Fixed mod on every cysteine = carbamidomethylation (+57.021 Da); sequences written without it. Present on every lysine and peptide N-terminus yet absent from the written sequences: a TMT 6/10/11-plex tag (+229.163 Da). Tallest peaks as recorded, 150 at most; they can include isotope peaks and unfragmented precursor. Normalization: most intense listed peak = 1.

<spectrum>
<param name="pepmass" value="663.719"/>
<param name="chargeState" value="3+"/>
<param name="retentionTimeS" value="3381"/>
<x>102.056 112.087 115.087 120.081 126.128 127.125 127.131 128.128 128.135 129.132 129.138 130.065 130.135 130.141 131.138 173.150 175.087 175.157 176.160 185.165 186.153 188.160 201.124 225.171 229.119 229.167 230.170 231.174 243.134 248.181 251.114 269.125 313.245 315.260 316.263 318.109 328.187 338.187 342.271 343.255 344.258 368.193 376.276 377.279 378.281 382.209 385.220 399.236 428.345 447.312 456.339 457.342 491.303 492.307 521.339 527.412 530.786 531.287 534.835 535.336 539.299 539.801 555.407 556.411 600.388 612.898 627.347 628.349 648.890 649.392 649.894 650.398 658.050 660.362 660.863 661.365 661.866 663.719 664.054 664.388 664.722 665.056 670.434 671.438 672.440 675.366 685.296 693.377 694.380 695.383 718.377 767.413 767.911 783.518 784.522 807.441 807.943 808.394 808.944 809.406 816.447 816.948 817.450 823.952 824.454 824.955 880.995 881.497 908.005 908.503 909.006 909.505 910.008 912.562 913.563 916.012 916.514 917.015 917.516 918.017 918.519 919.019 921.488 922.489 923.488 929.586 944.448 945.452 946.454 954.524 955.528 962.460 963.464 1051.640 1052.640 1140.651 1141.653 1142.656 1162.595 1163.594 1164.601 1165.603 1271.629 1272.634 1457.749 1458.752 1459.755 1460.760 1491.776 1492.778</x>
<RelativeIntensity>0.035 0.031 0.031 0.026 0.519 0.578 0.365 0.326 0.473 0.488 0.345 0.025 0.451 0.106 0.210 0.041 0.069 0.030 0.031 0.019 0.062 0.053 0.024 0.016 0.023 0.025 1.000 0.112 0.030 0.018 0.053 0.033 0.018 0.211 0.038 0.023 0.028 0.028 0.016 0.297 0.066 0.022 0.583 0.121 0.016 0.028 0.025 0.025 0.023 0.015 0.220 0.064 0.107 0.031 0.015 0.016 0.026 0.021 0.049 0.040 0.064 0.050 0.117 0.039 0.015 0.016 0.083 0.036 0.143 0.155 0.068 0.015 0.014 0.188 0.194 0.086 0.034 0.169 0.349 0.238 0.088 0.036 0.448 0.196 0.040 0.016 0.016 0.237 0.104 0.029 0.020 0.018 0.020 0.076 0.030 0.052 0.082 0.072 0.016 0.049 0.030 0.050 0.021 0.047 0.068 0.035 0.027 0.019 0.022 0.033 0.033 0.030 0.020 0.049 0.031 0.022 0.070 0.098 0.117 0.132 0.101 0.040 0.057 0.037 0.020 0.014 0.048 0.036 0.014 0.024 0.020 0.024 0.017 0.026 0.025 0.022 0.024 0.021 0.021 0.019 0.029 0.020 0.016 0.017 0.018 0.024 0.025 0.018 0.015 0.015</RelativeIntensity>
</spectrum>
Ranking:
1) ILVDLERLDW[+15.9949]DK - fairly confident
Modifications: oxidation on W10
Theoretical neutral mass: 1988.1348 Da
Intensity explained: 82%
Bonds covered: 10 of 11
Source protein: Glycogen phosphorylase, muscle form (Pygm, Q9WUB3)
Protein positions: 353-364
Taxon: Mus musculus
Neutral mass: 1988.135 Da
Residues whose order the peaks leave open: L8-D9
Explained peaks:
102.056 → imm(E)
112.087 → imm(R-NH3)
126.128 → reporter
127.125 → reporter
127.131 → reporter
128.128 → reporter
128.135 → reporter
129.132 → reporter
129.138 → reporter
130.135 → reporter
130.141 → reporter
131.138 → reporter
201.124 → int(DL-CO)
229.119 → int(DL)
230.170 → tag ion
231.174 → tag ion 13C
243.134 → int(LE)
315.260 → a1+
316.263 → a1+ 13C
318.109 → int(DW[+15.9949])
328.187 → int(LVD)
338.187 → y3-H2O++
343.255 → b1+
344.258 → b1+ 13C
376.276 → y1+
377.279 → y1+ 13C
378.281 → y1+ 13C2
385.220 → int(RLD)
399.236 → int(LER)
428.345 → a2+
456.339 → b2+
457.342 → b2+ 13C
491.303 → y2+
492.307 → y2+ 13C
527.412 → a3+
530.786 → y6-NH3++
531.287 → y6-NH3++ 13C
534.835 → b7++
535.336 → b7++ 13C
539.299 → y6++
539.801 → y6++ 13C
555.407 → b3+
556.411 → b3+ 13C
648.890 → b9++
649.392 → b9++ 13C
649.894 → b9++ 13C2
650.398 → b9++ 13C3
658.050 → prec-NH3+++
660.362 → y8++
660.863 → y8++ 13C
661.365 → y8++ 13C2
661.866 → y8++ 13C3
663.719 → prec+++
664.054 → prec+++ 13C
664.388 → prec+++ 13C2
664.722 → prec+++ 13C3
670.434 → b4+
671.438 → b4+ 13C
672.440 → b4+ 13C2
675.366 → y3-H2O+
693.377 → y3+
694.380 → y3+ 13C
695.383 → y3+ 13C2
767.413 → y10++
767.911 → y10++ 13C
783.518 → b5+
784.522 → b5+ 13C
807.441 → b11++
807.943 → b11++ 13C
823.952 → y11++
824.454 → y11++ 13C
824.955 → y11++ 13C2
912.562 → b6+
913.563 → b6+ 13C
921.488 → y5+
922.489 → y5+ 13C
923.488 → y5+ 13C2
1051.640 → b7-NH3+
1052.640 → b7-NH3+ 13C

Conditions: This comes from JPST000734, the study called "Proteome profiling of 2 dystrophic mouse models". Sampled organism(s): Mus musculus. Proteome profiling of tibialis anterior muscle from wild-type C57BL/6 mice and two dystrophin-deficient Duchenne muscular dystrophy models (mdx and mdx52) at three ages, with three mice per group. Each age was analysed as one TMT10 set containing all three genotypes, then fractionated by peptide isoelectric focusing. Conditions of this sample: strain: C57BL/6 background; material: tibialis anterior muscle; health: mixed: healthy and Duchenne muscular dystrophy models; time: 16 weeks of age; multiplexed genotypes: wild type, mdx, mdx52 (3 mice each); fraction: IEF fraction 34. The protein sample was treated with trypsin for digestion. MS instrument: Q Exactive | fragmentation: HCD.